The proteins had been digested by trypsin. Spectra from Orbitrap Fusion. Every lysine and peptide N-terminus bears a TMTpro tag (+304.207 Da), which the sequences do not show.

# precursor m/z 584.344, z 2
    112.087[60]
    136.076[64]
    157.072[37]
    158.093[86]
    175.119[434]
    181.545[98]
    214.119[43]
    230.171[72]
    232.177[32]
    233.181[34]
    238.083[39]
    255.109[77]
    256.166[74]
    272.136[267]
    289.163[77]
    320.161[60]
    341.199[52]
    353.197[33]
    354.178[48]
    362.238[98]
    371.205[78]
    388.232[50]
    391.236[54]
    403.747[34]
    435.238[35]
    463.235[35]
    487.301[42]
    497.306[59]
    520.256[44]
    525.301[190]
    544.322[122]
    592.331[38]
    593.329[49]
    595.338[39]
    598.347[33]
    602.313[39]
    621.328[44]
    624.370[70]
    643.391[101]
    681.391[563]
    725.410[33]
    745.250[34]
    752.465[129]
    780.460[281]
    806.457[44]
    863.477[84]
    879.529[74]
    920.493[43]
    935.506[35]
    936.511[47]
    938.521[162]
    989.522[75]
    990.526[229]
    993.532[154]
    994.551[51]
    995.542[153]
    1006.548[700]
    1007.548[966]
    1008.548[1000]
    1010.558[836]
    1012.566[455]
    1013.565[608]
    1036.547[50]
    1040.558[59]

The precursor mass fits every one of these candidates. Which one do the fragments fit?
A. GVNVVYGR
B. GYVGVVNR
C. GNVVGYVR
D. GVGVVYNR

Candidate B, GYVGVVNR. The number of matched b and y ions is 3 for A, 13 for B, 3 for C and 5 for D.

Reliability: 0.99
Peak labels: 112.087 imm R-17; 136.076 imm Y; 158.093 y1-17; 175.119 y1; 256.166 int VGV; 272.136 y2-17; 289.163 y2; 320.161 int YVG; 362.238 b1; 371.205 y3-17; 388.232 y3; 487.301 y4; 497.306 a2; 525.301 b2; 544.322 y5; 624.370 b3; 643.391 y6; 681.391 b4; 752.465 a5; 780.460 b5; 806.457 y7; 879.529 b6